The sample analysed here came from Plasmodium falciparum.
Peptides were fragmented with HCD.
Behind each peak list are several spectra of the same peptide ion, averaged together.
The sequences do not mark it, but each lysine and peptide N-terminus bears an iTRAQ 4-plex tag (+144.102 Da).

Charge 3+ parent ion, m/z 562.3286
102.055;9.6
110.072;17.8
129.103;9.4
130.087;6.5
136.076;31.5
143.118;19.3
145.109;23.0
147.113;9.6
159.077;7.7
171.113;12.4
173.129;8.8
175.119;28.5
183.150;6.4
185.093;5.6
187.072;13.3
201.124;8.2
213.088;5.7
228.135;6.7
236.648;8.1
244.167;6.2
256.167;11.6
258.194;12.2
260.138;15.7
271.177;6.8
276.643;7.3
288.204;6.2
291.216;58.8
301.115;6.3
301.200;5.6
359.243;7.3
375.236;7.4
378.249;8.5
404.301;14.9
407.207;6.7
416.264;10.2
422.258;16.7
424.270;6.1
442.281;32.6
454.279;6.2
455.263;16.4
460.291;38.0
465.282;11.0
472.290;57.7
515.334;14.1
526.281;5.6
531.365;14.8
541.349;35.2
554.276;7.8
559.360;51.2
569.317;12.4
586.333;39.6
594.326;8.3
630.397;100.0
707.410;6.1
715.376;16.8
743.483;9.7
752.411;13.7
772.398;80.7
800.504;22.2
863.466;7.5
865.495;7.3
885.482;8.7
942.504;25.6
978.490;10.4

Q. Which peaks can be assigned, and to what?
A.
102.055,E immonium
143.118,internal VA-CO
145.109,intact tag
159.077,internal GE-CO
171.113,internal VA
173.129,internal TV-CO
175.119,y1
185.093,internal PS
187.072,internal GE
201.124,internal TV
228.135,y4-NH3^2+
236.648,y4^2+
258.194,b1
271.177,y2-NH3
288.204,y2
301.115,internal GEN
359.243,b2
375.236,y3
442.281,b3-H2O
454.279,y4-H2O
455.263,y4-NH3
460.291,b3
472.290,y4
531.365,a4
541.349,b4-H2O
559.360,b4
586.333,y5
630.397,b5
715.376,y6
743.483,b6
772.398,y7
800.504,b7
885.482,y8
942.504,y9

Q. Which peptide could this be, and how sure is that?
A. {"LTTVALGLGENPSLR": "99%"}